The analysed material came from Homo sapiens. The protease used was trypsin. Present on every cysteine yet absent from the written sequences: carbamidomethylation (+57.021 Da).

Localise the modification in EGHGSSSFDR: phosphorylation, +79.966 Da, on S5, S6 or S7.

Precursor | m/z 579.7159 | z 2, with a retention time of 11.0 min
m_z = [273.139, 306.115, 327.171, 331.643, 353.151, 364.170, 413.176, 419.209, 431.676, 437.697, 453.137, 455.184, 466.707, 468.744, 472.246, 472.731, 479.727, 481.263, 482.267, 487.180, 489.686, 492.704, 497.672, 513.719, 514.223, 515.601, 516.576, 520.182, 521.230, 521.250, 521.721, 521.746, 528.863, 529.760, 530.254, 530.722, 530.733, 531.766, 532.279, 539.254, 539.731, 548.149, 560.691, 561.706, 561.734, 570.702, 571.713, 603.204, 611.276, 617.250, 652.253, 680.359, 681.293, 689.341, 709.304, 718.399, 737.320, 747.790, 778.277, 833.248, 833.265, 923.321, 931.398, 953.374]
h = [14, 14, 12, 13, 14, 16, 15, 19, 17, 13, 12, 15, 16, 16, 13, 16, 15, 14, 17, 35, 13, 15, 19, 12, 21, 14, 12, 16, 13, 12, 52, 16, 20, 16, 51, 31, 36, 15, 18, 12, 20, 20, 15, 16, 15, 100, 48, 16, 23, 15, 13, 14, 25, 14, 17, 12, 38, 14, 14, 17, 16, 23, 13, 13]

The evidence from b5 at 548.149 and y5 at 611.276 fits S5 and not S6. b5 at 548.149 and y5 at 611.276: consistent with S5, not with S7. The modified residue is S5: EGHGS[Phospho]SSFDR.

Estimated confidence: highly likely, 90%
Fragment matches: y5 (611.276), y6 (778.277), b5 (548.149), y3-H2O (419.209), y7-H3PO4 (737.320), y8-H3PO4(2+) (437.697), y9-H3PO4 (931.398), b3-H2O (306.115), p-H3PO4(2+) (530.722), p-H2O(2+) (570.702)